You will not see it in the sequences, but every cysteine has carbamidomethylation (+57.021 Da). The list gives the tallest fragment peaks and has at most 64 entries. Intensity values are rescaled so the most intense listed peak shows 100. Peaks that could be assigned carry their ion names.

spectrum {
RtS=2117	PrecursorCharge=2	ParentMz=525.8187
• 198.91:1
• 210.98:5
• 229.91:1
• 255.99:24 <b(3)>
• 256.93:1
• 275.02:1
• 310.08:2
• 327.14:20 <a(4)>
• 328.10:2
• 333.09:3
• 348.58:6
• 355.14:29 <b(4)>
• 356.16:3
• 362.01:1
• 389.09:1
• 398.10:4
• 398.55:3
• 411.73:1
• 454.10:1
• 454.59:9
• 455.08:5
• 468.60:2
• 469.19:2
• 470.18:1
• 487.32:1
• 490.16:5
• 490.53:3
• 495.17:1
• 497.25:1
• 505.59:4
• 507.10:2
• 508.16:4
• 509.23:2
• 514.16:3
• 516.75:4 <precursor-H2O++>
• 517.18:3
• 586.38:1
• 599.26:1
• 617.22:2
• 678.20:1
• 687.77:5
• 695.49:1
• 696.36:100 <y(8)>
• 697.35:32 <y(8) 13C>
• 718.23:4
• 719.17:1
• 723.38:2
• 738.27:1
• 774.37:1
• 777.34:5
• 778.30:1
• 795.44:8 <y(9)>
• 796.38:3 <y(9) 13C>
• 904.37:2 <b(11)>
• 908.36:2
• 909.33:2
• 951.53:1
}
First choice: VGVVPAPGVAGK
Certainty: 0.99
Modified residues: none; Chemical formula: C48H83N13O13; Calculated mass: 1049.6233 Da; Share of listed intensity explained: 65%; Order not shown by the fragments: V1-V3, P5-G11

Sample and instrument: organism=Rhizobium cf. leguminosarum. Sample details: material: whole cell lysate; treatment: sulfoquinovose. Protease for the digest: trypsin. The instrument in this experiment was LTQ Orbitrap Elite; ions were fragmented by CID. Fragments were measured at unit resolution, so match them within 0.5 m/z.